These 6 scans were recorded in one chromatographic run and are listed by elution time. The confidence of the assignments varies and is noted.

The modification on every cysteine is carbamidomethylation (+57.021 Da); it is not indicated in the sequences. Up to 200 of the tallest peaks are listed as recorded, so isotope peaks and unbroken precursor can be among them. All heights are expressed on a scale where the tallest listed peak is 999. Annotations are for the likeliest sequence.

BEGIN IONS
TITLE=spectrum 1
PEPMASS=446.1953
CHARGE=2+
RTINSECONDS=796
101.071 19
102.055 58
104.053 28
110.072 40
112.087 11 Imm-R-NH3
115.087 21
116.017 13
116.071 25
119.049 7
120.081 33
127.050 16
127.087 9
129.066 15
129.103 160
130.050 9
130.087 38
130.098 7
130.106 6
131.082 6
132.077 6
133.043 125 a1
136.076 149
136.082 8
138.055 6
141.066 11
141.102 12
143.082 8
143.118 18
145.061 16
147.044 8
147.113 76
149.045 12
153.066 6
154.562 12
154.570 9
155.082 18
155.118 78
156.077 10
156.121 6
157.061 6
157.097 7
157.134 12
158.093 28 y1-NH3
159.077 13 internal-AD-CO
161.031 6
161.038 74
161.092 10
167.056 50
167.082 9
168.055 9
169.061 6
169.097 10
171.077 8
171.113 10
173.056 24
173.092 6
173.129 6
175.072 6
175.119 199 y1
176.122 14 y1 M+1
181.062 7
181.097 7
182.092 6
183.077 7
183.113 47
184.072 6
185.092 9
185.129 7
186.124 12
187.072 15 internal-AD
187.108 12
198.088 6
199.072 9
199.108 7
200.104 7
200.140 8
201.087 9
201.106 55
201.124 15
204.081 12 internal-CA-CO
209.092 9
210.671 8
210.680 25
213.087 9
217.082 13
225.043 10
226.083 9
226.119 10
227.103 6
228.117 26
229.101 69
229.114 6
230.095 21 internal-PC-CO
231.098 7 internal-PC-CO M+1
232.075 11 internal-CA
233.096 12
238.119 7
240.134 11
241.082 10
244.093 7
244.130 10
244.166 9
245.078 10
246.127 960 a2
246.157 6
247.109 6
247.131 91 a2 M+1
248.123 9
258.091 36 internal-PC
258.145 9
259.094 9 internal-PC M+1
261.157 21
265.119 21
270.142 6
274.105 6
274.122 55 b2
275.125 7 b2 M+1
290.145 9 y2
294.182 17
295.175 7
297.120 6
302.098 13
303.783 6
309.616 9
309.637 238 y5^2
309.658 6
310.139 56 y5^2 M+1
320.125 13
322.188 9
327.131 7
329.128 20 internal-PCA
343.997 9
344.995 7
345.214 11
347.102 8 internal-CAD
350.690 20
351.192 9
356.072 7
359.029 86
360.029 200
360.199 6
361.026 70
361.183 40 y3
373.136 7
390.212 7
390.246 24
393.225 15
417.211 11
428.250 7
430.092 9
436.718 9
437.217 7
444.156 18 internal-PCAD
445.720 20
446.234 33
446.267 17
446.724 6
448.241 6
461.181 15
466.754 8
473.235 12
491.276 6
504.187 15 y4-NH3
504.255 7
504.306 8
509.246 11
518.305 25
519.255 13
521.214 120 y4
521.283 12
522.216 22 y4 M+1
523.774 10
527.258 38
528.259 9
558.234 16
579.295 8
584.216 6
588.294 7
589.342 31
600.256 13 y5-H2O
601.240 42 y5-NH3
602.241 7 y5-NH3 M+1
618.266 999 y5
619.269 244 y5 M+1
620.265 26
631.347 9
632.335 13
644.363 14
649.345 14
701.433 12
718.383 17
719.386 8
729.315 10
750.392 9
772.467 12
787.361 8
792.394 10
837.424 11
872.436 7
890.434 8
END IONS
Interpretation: CIPCADR 90%

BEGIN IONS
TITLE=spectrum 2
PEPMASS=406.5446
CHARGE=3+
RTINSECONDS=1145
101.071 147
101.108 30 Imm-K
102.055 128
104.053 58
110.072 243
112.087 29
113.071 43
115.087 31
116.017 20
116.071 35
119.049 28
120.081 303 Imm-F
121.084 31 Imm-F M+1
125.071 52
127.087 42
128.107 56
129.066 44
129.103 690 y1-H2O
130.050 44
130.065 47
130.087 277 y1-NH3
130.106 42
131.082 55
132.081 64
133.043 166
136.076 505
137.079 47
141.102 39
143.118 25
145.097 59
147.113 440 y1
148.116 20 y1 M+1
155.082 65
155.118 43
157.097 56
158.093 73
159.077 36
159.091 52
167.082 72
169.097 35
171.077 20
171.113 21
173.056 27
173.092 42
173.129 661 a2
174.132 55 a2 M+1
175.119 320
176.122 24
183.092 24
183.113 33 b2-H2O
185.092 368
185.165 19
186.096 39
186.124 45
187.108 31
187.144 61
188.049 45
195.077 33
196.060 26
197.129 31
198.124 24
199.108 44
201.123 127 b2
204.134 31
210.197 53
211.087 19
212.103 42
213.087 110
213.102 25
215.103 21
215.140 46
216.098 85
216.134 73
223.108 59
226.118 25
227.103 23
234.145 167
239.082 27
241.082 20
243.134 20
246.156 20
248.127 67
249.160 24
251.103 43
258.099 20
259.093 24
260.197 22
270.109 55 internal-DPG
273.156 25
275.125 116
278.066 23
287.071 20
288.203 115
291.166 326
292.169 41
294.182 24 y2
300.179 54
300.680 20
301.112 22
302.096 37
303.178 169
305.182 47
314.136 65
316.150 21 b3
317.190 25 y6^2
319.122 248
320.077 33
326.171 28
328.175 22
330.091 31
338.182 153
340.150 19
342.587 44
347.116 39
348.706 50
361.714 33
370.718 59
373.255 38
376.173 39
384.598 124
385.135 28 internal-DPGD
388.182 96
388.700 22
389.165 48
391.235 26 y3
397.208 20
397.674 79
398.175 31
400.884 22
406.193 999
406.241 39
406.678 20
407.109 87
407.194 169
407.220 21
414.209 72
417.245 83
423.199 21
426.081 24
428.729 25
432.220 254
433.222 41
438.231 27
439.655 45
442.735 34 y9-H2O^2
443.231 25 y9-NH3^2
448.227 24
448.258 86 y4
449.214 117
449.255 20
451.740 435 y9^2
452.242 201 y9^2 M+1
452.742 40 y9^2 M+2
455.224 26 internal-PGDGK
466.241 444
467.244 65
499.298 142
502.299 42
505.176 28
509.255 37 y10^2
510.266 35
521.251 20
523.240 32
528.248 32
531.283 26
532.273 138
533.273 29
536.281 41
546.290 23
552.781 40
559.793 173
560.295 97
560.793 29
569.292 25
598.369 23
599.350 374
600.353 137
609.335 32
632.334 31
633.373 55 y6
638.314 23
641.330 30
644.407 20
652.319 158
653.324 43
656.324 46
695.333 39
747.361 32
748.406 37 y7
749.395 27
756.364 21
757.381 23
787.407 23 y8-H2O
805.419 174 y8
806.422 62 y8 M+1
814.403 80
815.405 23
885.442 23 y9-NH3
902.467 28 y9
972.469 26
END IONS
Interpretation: TVDPGDGKGPFK 99%

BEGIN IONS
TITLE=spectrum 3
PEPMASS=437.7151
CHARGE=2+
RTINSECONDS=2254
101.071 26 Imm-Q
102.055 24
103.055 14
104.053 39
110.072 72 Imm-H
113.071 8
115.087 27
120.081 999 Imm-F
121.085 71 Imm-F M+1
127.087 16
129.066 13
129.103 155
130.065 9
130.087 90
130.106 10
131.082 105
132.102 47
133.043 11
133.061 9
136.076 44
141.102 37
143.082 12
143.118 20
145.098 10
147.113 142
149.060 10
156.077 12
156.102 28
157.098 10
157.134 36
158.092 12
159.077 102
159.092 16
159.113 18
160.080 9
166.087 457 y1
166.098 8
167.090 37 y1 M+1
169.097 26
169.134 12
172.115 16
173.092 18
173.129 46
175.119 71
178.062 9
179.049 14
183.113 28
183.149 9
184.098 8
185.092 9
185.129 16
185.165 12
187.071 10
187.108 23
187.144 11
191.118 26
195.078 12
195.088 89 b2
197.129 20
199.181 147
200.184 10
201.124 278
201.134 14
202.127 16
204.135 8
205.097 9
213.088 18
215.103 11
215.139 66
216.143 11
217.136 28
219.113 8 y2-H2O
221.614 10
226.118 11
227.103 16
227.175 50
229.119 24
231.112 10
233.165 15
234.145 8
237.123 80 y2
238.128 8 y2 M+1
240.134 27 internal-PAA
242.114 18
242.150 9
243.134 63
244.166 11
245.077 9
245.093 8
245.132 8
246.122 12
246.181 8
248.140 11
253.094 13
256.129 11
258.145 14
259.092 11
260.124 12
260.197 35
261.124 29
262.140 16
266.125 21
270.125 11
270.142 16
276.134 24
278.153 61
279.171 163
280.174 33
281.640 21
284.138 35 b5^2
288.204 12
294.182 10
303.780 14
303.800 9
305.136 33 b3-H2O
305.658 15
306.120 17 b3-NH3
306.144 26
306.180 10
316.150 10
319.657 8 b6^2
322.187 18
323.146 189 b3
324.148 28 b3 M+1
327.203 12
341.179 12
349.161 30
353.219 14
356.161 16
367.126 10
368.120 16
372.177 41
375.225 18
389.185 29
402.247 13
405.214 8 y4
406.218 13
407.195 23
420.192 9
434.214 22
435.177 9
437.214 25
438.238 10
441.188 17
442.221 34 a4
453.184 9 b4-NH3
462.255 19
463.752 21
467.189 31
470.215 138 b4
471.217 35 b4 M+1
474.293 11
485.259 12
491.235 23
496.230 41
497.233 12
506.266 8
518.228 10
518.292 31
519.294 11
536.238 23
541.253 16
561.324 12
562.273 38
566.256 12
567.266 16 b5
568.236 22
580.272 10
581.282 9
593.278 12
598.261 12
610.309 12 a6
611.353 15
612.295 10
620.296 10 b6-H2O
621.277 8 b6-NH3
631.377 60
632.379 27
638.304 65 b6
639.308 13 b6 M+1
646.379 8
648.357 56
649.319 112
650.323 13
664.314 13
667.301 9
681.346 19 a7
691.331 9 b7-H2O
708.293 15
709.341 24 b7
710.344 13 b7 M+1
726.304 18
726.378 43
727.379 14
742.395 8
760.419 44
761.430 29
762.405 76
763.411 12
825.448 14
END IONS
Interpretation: GHQFPAAF 95%

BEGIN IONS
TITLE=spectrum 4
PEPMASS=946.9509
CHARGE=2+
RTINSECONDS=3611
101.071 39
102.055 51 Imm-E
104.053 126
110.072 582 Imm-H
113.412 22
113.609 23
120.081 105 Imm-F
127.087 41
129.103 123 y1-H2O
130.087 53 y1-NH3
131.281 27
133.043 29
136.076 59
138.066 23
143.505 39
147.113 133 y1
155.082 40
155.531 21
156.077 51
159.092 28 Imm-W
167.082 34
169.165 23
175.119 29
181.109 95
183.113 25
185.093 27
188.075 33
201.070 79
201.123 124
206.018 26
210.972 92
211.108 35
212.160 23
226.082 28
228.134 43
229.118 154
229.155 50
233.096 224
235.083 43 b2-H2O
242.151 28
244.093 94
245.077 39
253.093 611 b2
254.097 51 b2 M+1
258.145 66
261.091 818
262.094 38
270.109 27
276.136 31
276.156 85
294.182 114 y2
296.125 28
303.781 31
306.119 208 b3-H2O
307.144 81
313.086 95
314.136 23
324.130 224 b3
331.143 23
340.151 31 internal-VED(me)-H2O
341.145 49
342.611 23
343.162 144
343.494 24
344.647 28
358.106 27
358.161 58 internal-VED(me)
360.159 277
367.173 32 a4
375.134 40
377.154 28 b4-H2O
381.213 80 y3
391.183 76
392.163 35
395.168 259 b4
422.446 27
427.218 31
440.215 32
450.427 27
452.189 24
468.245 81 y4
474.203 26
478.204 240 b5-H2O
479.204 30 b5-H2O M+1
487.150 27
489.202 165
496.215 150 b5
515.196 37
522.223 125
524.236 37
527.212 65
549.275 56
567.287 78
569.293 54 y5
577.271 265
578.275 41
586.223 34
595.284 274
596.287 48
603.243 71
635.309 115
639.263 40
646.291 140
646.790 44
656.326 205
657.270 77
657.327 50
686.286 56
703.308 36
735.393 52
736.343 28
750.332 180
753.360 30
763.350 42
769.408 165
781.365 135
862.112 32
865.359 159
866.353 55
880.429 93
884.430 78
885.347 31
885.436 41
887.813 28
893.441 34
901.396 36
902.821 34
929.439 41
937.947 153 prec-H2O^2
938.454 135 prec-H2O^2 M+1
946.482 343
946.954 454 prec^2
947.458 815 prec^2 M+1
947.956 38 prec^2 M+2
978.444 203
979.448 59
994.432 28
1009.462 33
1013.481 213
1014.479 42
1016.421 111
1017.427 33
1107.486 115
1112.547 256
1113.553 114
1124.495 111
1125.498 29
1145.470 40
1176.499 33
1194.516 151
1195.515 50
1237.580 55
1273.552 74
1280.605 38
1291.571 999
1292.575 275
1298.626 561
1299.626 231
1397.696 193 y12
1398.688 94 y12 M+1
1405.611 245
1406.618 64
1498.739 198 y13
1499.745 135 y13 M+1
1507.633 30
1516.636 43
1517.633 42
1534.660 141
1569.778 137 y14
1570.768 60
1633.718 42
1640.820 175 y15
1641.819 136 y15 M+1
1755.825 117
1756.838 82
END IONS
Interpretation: HDAATAWVED(me)ITTSSFK 55%; or HDAATAWVE(me)DITTSSFK 30%
These differ only in where the modification sits.

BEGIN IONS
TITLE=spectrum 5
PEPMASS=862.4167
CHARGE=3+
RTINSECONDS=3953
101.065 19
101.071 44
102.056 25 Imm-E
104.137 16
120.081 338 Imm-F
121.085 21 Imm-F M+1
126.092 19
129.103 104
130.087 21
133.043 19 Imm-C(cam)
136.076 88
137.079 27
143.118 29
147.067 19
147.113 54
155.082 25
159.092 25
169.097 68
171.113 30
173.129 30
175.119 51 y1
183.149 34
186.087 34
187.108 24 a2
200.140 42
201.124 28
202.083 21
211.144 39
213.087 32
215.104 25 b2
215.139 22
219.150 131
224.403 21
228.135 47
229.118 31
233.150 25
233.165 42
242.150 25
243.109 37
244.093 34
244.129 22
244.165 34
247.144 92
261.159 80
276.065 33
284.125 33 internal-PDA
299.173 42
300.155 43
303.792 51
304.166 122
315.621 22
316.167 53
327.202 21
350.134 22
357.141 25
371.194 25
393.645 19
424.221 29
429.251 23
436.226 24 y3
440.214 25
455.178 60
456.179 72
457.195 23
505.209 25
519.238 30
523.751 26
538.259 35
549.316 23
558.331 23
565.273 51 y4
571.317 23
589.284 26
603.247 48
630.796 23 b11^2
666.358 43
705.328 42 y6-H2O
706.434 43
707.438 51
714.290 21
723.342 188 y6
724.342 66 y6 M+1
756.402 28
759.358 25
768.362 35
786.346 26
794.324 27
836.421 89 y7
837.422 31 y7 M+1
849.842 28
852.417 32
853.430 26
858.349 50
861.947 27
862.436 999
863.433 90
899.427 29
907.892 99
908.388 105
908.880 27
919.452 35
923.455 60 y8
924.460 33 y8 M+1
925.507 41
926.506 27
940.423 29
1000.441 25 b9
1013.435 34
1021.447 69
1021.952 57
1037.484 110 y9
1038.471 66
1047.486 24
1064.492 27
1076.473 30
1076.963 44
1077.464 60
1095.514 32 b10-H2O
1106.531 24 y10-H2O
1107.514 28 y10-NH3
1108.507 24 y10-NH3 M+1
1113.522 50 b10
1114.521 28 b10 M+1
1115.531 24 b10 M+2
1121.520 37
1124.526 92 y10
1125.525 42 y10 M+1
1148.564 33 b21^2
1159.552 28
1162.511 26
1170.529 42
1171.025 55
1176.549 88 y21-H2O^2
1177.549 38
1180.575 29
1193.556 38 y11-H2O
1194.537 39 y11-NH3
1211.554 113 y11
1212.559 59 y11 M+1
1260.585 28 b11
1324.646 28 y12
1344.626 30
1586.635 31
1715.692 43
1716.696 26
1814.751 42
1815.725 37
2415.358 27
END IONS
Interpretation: VDPDAKDCVLFLSSNSLGTEFNR isolated at M+1 99%

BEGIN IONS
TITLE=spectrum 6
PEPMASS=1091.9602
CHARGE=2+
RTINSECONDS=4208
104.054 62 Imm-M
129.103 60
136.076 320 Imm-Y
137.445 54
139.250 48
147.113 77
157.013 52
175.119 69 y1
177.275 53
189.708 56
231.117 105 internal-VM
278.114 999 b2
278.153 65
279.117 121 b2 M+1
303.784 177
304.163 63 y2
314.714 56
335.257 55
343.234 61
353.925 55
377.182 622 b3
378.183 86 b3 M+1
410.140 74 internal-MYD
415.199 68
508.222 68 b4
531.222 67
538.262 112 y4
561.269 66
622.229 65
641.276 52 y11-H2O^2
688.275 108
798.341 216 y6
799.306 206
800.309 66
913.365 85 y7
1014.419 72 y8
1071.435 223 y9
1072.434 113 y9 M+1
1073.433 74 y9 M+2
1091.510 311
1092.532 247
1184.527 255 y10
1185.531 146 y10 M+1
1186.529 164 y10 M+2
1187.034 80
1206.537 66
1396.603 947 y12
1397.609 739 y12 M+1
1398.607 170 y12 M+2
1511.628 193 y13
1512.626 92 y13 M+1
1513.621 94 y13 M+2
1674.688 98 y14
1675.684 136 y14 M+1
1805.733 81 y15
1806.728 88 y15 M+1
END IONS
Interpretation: YNVMYDPDIGTDMESFER isolated at M+1 99%

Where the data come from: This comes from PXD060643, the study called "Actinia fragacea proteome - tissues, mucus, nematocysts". Biological source: Actinia fragacea. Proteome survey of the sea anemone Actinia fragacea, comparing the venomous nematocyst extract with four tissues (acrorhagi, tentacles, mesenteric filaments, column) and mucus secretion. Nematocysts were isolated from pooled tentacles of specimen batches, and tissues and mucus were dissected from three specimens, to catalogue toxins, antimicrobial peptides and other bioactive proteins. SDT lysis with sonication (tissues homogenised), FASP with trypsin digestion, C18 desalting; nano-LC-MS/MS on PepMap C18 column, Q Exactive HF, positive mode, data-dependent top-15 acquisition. The sample: extract: SDT buffer protein extract, trypsin digest. The digesting enzyme was trypsin. Instrument and fragmentation method: Q Exactive HF, HCD.